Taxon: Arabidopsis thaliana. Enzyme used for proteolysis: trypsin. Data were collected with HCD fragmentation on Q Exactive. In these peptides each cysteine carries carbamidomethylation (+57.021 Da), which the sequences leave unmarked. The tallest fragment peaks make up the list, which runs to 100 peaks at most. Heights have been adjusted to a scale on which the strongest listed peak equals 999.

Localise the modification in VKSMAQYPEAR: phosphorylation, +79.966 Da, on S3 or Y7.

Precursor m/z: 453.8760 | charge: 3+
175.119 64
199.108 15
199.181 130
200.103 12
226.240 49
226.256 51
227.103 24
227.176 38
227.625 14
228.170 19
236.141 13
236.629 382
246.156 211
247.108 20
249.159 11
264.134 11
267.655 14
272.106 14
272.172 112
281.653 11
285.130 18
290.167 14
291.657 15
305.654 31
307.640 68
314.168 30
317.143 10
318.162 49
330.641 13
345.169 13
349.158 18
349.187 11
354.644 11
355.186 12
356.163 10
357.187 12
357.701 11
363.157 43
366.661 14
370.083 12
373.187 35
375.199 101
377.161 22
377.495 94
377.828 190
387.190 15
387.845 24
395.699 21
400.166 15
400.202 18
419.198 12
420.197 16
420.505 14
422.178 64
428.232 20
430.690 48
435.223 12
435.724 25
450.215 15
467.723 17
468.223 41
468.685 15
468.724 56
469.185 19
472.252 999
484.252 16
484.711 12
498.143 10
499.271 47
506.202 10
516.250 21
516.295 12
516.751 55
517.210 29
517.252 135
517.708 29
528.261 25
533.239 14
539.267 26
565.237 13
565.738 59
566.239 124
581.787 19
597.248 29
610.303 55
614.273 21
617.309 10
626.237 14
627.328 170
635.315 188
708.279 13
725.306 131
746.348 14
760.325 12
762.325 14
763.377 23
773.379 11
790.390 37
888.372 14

Ion(s) y(5) 2+ at 318.162, y(5) at 635.315 and b(6) at 725.306: match for S3, no match for Y7. The modification sits at S3, so the peptide is VKS(ph)MAQYPEAR.

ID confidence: firm
Matched peaks:
| m/z | ion |
|---|---|
| 175.119 | y(1) |
| 246.156 | y(2) |
| 375.199 | y(3) |
| 472.252 | y(4) |
| 236.629 | y(4) 2+ |
| 635.315 | y(5) |
| 318.162 | y(5) 2+ |
| 763.377 | y(6) |
| 228.170 | b(2) |
| 597.248 | b(5) |
| 725.306 | b(6) |
| 363.157 | b(6) 2+ |
| 888.372 | b(7) |
| 357.187 | y(3)-H2O |
| 227.625 | y(4)-H2O 2+ |
| 617.309 | y(5)-H2O |
| 746.348 | y(6)-NH3 |
| 373.187 | y(6)-H2O 2+ |
| 581.787 | y(10)-H3PO4 2+ |
| 377.161 | b(3)-H2O |
| 428.232 | b(4)-H3PO4 |
| 499.271 | b(5)-H3PO4 |
| 627.328 | b(6)-H3PO4 |
| 708.279 | b(6)-NH3 |
| 314.168 | b(6)-H3PO4 2+ |
| 354.644 | b(6)-NH3 2+ |
| 790.390 | b(7)-H3PO4 |
| 395.699 | b(7)-H3PO4 2+ |
| 199.108 | PE-CO internal |
| 200.103 | AQ internal |
| 227.103 | PE internal |
| 370.083 | S(ph)MA internal |
| 498.143 | S(ph)MAQ internal |